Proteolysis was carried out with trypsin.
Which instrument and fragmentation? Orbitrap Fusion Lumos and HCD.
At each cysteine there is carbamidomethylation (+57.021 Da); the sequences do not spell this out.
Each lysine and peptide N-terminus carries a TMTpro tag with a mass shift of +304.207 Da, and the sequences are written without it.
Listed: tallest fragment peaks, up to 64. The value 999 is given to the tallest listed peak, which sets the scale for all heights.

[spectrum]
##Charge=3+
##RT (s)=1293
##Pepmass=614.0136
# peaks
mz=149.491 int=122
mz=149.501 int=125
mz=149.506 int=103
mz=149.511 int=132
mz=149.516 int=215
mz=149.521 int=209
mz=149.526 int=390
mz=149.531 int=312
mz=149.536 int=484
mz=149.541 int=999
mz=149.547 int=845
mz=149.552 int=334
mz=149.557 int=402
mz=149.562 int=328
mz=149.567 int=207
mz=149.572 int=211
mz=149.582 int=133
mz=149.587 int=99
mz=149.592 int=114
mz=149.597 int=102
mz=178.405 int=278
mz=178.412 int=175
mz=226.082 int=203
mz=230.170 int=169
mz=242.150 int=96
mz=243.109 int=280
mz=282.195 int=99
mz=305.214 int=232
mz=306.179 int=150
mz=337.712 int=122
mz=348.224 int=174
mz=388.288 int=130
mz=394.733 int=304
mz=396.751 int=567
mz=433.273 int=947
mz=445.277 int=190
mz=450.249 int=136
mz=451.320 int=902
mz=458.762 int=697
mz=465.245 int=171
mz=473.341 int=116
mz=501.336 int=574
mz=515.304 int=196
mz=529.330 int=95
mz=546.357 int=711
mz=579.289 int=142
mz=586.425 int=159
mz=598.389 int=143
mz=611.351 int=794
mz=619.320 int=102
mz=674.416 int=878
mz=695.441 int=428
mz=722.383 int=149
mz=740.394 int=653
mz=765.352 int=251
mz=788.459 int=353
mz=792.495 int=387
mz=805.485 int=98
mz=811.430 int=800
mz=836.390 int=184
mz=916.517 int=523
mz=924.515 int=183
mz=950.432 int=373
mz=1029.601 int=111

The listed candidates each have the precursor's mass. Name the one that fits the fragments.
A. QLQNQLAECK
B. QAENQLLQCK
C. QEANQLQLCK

The answer is A, QLQNQLAECK.

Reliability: high
Annotated peaks: b1 = 433.273, y1 = 451.320, b3 = 674.416, y4 = 811.430, y2 = 611.351, b2 = 546.357, y3 = 740.394, b5 = 916.517, b4 = 788.459, whole tag = 305.214, y5 = 924.515, y2²⁺ = 306.179, y3-H2O = 722.383, b6 = 1029.601, b2-NH3 = 529.330